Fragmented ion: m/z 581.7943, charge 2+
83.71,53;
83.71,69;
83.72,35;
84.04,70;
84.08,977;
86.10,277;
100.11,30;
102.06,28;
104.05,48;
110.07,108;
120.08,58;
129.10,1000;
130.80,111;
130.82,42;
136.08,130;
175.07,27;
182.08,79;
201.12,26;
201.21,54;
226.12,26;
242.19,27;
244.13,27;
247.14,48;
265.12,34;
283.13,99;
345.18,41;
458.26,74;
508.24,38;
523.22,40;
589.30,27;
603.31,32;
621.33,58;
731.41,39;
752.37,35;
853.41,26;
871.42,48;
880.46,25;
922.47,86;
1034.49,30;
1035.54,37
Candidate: KYTDKIMTY, 98%
PTMs: none
Calculated monoisotopic mass: 1161.5740 Da
Intensity explained: 49%
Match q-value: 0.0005
Protein: Cytosolic purine 5'-nucleotidase (NT5C2, P49902)
Taxon: Homo sapiens
Neutral mass: 1161.574 Da
Order not fixed by the main ion series: T3-D4, K5-M7
Marked peaks: 84.08: imm. K-17, 86.10: imm. L/I, 104.05: imm. M, 136.08: imm. Y, 182.08: y1, 265.12: y2-18, 283.13: y2, 345.18: internal TDK, 458.26: internal TDKI, 508.24: b4, 731.41: b6-18, 752.37: y6-18, 853.41: y7-18, 871.42: y7, 880.46: b7, 1034.49: y8

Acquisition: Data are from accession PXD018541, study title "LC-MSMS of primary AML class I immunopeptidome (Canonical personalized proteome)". Sampled organism(s): Homo sapiens. Sample details: material: leukemic blasts; clinical group: acute myeloid leukemia; extract: MHC class I peptides. The peptides were not produced by a protease digestion step. Mass spectrometer: Q Exactive HF.